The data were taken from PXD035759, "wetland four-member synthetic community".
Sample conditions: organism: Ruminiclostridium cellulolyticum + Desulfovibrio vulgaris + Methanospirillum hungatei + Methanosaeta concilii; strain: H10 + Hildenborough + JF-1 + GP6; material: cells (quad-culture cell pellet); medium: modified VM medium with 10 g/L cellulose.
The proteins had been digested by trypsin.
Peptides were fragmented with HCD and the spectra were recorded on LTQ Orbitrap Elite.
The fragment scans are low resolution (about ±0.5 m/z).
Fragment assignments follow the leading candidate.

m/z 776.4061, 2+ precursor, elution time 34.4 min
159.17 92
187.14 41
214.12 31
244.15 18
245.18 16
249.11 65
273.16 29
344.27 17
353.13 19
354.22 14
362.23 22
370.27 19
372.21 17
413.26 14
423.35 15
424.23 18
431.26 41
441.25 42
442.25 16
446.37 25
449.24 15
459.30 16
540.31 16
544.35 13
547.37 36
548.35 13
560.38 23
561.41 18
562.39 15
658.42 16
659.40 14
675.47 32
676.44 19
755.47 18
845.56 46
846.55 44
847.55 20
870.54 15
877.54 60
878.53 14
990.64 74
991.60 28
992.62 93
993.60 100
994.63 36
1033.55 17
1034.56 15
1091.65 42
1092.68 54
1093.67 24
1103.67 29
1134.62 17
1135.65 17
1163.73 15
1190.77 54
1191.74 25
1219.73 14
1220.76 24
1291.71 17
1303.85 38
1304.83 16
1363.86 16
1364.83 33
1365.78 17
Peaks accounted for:
y5	560.38
y8	877.54
y9	990.64
y10	1103.67
y11	1190.77
y12	1303.85
b2	249.11
b3	362.23
b4	449.24
b5	562.39
b9	992.62
y2-H2O	244.15
b3-H2O	344.27
b4-H2O	431.26
b5-H2O	544.35
y6-NH3 or b6-NH3	658.42
y6 or b6	675.47
y8 isotope	878.53
y9 isotope	991.60
y11 isotope	1191.74
y12 isotope	1304.83
Ranked matches:
- TM(+15.99)ISIITTDANISR | 99%
Formula: C64H114N18O24S
Precursor error: +0.2 ppm
Matched intensity: 38%
Protein match: Arginine biosynthesis bifunctional protein ArgJ (argJ, B8I410)
Species: Ruminiclostridium cellulolyticum
Measured neutral mass: 1550.798 Da
Peptide ends: one end was not made by the enzyme